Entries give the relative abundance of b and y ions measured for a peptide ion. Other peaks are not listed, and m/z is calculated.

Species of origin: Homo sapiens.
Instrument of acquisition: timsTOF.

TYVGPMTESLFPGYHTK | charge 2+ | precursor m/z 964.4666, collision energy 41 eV
385.22	97	y3
421.21	50	b4
702.36	100	y6
849.43	81	y7
879.39	26	b8
962.51	35	y8
966.42	54	b9
1049.54	40	y9
1178.58	71	y10
1507.72	37	y13
1564.75	25	y14

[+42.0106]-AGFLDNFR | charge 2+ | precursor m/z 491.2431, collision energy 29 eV
318.14	47	b3
431.23	32	b4
436.23	77	y3
551.26	100	y4
664.34	67	y5
811.41	33	y6
868.43	69	y7

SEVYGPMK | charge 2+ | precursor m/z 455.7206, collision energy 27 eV
217.08	15	b2
316.15	13	b3
375.21	36	y3
432.23	50	y4
536.24	16	b5
595.29	79	y5
694.36	100	y6
764.33	9	b7
823.40	8	y7

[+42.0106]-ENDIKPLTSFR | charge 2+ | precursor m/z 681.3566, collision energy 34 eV
286.10	36	b2
322.19	24	y2
401.13	26	b3
409.22	21	y3
514.21	10	b4
623.35	17	y5
720.40	100	y6
848.50	25	y7
953.49	12	b8
961.58	25	y8
1040.53	22	b9
1076.61	23	y9